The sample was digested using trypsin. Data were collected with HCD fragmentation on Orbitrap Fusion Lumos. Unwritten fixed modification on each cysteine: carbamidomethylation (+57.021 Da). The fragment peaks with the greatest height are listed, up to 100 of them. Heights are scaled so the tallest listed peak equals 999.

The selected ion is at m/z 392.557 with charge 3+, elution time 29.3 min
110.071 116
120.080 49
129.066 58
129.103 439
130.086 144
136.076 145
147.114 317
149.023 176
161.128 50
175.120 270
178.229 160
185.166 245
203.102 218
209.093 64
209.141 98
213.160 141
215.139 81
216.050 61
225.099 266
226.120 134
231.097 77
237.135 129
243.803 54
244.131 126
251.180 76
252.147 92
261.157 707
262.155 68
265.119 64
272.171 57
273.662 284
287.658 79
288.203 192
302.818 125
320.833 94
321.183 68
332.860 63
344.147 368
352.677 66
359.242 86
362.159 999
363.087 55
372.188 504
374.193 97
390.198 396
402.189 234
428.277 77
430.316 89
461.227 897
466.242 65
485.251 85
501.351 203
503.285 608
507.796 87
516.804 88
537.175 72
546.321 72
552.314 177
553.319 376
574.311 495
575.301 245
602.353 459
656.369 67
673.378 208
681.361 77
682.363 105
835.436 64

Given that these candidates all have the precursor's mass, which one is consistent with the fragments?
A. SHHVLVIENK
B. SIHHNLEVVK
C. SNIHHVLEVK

A
A count of matched b and y ions gives 12 for A, 1 for B and 1 for C.

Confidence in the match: very strong, 99%
Ion assignments: imm(H) 110.071 | y1-H2O 129.103 | y1-NH3 130.086 | y1 147.114 | int. VL-CO 185.166 | int. HV-CO 209.141 | int. VL 213.160 | b2 225.099 | int. HV 237.135 | y2-NH3 244.131 | y4²⁺ 252.147 | y2 261.157 | b5²⁺ 287.658 | b3-H2O 344.147 | b3 362.159 | y3-H2O 372.188 | int. HHV 374.193 | y3 390.198 | b4 461.227 | y4 503.285 | a5 546.321 | b5 574.311 | y5 602.353 | b6 673.378